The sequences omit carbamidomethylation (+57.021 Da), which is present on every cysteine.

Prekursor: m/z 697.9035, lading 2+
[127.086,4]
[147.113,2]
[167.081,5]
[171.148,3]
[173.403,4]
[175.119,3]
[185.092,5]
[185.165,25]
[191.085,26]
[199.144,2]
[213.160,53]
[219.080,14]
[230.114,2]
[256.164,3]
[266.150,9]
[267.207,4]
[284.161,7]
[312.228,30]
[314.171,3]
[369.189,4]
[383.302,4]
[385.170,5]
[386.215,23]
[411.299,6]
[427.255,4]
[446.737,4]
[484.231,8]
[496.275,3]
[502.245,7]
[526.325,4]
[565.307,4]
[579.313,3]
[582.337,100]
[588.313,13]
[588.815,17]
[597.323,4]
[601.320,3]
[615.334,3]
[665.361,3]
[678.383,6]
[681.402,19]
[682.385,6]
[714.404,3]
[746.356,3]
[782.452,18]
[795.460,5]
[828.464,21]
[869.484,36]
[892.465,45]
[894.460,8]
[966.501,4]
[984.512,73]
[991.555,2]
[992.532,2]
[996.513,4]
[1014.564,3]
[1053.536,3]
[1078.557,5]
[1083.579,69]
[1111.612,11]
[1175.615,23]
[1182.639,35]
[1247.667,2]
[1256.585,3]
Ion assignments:
m/z 175.119: y1
m/z 386.215: y3
m/z 582.337: y5
m/z 681.402: y6
m/z 782.452: y7
m/z 869.484: y8
m/z 984.512: y9
m/z 1083.579: y10
m/z 1182.639: y11
m/z 213.160: b2
m/z 312.228: b3
m/z 411.299: b4
m/z 526.325: b5
m/z 714.404: b7
m/z 369.189: y3-NH3
m/z 565.307: y5-NH3
m/z 966.501: y9-H2O
m/z 795.460: b8-H2O
m/z 185.165: a2
m/z 383.302: a4
m/z 171.148: int. VV-CO
m/z 199.144: int. VV
m/z 314.171: int. VVD
m/z 427.255: int. LVVD
Possible peptides:
* VLVVDSTVPVPNR | 0.99
PTMs: none
Molecular formula: C62H107N17O19
Calculated monoisotopic mass: 1393.7929 Da
Precursor mass error: -0.3 ppm
Share of listed intensity explained: 63%
Bond coverage: 9 of 12
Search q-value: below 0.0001
Source protein: N-acetylglucosaminyl-diphospho-decaprenol L-rhamnosyltransferase (wbbL3, A0A0D8FVD5)
Position in protein: 401-413
Neutral mass: 1393.792 Da
Order taken from the database: V1-L2, P9-V10, P11-N12

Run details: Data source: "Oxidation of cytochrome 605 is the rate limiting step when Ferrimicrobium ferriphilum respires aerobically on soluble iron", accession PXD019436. This sample is of Ferrimicrobium acidiphilum DSM 19497 origin. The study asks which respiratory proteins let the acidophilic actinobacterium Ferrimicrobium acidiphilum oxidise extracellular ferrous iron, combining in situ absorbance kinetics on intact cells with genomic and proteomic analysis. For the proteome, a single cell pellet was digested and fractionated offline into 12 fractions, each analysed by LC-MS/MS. Sample conditions: strain: DSM 19497; material: cells. Proteins were subjected to digestion with trypsin. These are HCD spectra acquired on Orbitrap Fusion.